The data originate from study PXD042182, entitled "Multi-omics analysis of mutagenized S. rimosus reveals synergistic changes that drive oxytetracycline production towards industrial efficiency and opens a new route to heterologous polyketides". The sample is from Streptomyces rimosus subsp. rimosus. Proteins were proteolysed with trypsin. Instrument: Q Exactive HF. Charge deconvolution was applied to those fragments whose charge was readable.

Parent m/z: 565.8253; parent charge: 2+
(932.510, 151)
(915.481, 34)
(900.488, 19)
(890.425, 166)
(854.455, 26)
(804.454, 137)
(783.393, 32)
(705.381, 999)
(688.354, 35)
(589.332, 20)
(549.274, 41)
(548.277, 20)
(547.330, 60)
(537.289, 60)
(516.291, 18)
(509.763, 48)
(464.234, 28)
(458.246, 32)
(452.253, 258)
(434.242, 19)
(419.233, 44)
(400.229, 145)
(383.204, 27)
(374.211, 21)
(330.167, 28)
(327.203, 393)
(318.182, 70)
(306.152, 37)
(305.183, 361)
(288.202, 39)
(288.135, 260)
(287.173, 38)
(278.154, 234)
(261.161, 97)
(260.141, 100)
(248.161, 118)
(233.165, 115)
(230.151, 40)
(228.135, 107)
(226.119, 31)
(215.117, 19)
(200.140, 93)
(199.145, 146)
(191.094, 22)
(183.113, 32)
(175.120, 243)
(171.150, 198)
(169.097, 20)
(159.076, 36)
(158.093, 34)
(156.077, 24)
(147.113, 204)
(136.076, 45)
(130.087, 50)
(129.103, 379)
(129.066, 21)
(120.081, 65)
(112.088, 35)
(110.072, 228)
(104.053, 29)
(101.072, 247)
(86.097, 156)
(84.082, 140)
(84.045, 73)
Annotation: y1+ at 175.120 | y3+ at 400.229 | y4+ at 537.289 | y6+ at 705.381 | y7+ at 804.454 | y8+ at 932.510 | y9++ at 516.291 | b2+ at 199.145 | b3+ at 327.203 | y1-NH3+ at 158.093 | y3-NH3+ at 383.204 | y6-NH3+ at 688.354 | y8-NH3+ at 915.481 | y8-NH3++ at 458.246 | a2+ at 171.150 | PA internal at 169.097 | VQ-CO internal at 200.140 | PQ internal at 226.119 | VQ internal at 228.135 | imm(Q-NH3) at 84.045 | imm(Q) at 101.072 | imm(H) at 110.072 | imm(R-NH3) at 112.088
Sequences that fit:
* VVQVPAHPQR 99%
Formula: C50H83N17O13 | Explained intensity: 49% | Bond coverage: 7 of 9 | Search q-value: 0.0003 | Protein: Siderophore-binding lipoprotein YfiY (yfiY3, A0ABY3Z1K9) | Protein's organism: Streptomyces rimosus | Neutral mass: 1129.636 Da | Order not fixed by the main ion series: P5-A6, P8-Q9